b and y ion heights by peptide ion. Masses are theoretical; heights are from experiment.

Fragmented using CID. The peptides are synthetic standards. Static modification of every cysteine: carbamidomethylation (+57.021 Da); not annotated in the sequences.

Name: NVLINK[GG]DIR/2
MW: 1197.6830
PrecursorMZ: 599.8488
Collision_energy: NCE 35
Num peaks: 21
175.119 90 y1
214.119 220 b2
288.203 839 y2
323.188 10 y4^2+
327.203 799 b3
398.737 10 b6^2+
403.230 140 y3
436.751 20 y6^2+
440.287 290 b4
456.251 20 b7^2+
493.293 370 y7^2+
512.793 40 b8^2+
542.827 350 y8^2+
554.330 120 b5
645.368 220 y4
759.411 989 y5
796.468 120 b6
872.495 999 y6
911.495 759 b7
985.579 380 y7
1024.579 120 b8

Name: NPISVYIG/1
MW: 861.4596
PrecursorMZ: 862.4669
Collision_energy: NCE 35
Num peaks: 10
325.187 100 b3
352.187 10 y3
412.219 50 b4
451.255 120 y4
511.287 160 b5
538.287 40 y5
651.371 20 y6
674.351 739 b6
748.424 50 y7
787.435 999 b7

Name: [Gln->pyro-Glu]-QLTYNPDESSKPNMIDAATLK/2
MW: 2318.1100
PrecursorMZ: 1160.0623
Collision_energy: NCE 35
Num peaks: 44
361.245 30 y3
432.282 20 y4
489.234 40 b4
503.319 220 y5
601.334 20 y11^2+
603.277 90 b5
618.346 90 y6
644.850 110 y12^2+
688.366 10 y13^2+
700.330 30 b6
731.430 40 y7
752.887 90 y14^2+
794.851 10 b14^2+
810.401 20 y15^2+
815.357 20 b7
851.393 30 b15^2+
858.927 440 y16^2+
862.470 40 y8
915.949 160 y17^2+
944.400 90 b8
976.513 30 y9
979.944 10 b18^2+
997.480 80 y18^2+
1030.468 30 b19^2+
1031.432 30 b9
1048.004 30 y19^2+
1073.566 999 y10
1087.010 10 b20^2+
1104.546 10 y20^2+
1118.464 20 b10
1201.661 100 y11
1246.559 10 b11
1288.693 110 y12
1343.611 20 b12
1375.725 190 y13
1457.654 40 b13
1504.768 110 y14
1588.695 20 b14
1619.795 20 y15
1701.779 20 b15
1716.847 160 y16
1816.806 160 b16
1830.890 20 y17
1958.880 10 b18

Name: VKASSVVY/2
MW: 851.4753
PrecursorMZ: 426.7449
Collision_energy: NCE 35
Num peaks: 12
182.081 549 y1
228.171 60 b2
281.150 150 y2
336.208 70 b7^2+
386.240 30 b4
467.250 20 y4
473.272 10 b5
554.282 20 y5
572.340 210 b6
625.319 80 y6
671.409 999 b7
753.414 10 y7

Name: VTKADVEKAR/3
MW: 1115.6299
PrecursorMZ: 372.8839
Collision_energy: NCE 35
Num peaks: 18
175.119 30 y1
187.629 20 y3^2+
201.123 70 b2
246.156 40 y2
301.685 280 y5^2+
329.218 20 b3
359.198 20 y6^2+
394.717 120 y7^2+
400.255 10 b4
458.764 999 y8^2+
471.766 20 b9^2+
503.294 50 y4
509.288 779 y9^2+
515.282 140 b5
602.362 20 y5
614.351 10 b6
717.389 20 y6
788.426 50 y7

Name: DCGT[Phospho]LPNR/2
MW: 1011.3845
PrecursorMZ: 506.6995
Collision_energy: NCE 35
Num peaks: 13
175.119 40 y1
276.065 280 b2
289.162 50 y2
333.086 40 b3
369.171 30 y6^2+
386.215 999 y3
449.186 659 y7^2+
499.299 220 y4
627.184 100 b5
680.313 40 y5
724.237 10 b6
737.334 579 y6
838.280 30 b7

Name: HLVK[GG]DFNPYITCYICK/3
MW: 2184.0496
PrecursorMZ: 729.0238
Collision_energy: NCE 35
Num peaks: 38
251.150 130 b2
296.682 10 b4^2+
307.143 120 y2
350.219 80 b3
354.195 10 b5^2+
372.164 10 y5^2+
420.228 60 y3
422.688 30 y6^2+
427.730 30 b6^2+
479.230 10 y7^2+
484.751 80 b7^2+
533.277 120 b8^2+
560.762 10 y8^2+
583.291 150 y4
592.357 210 b4
609.288 869 y9^2+
614.809 460 b9^2+
666.310 100 y10^2+
671.351 370 b10^2+
707.383 150 b5
739.844 10 y11^2+
743.321 210 y5
797.357 30 y12^2+
801.890 20 b12^2+
844.369 999 y6
854.452 120 b6
883.422 80 b13^2+
918.426 110 y13^2+
939.964 80 b14^2+
957.453 769 y7
968.495 979 b7
1019.979 150 b15^2+
1024.503 100 y15^2+
1120.517 130 y8
1217.569 350 y9
1228.611 20 b9
1331.612 20 y10
1341.695 10 b10

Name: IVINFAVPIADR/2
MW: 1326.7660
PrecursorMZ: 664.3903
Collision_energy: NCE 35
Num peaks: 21
213.160 50 b2
290.146 10 y2
326.244 30 b3
361.183 40 y3
440.287 40 b4
474.267 90 y4
501.772 20 y9^2+
558.314 230 y10^2+
571.320 999 y5
587.355 190 b5
607.848 90 y11^2+
670.388 220 y6
741.425 579 y7
757.461 360 b7
854.513 20 b8
888.494 170 y8
967.598 30 b9
1002.537 210 y9
1038.635 20 b10
1115.621 140 y10
1153.662 40 b11

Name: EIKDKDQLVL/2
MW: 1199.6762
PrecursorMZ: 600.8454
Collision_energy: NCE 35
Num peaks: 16
231.170 187 y2
243.134 62 b2
365.193 62 b6^2+
472.313 281 y4
479.782 531 y8^2+
485.764 125 b8^2+
486.256 62 b4
535.298 812 b9^2+
536.324 999 y9^2+
614.351 62 b5
715.435 156 y6
729.378 250 b6
830.462 281 y7
857.436 62 b7
958.557 156 y8
970.520 156 b8

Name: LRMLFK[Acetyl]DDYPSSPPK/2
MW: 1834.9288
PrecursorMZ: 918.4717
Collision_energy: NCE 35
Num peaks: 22
341.218 260 y3
428.250 50 y4
514.317 20 b4
515.282 10 y5
612.335 150 y6
612.808 20 b9^2+
661.385 40 b5
775.398 659 y7
796.893 10 b13^2+
831.491 80 b6
861.930 10 y14^2+
890.425 250 y8
946.518 290 b7
1005.452 60 y9
1061.545 999 b8
1175.558 20 y10
1224.608 290 b9
1321.661 20 b10
1322.626 40 y11
1408.693 90 b11
1495.725 460 b12
1566.751 30 y13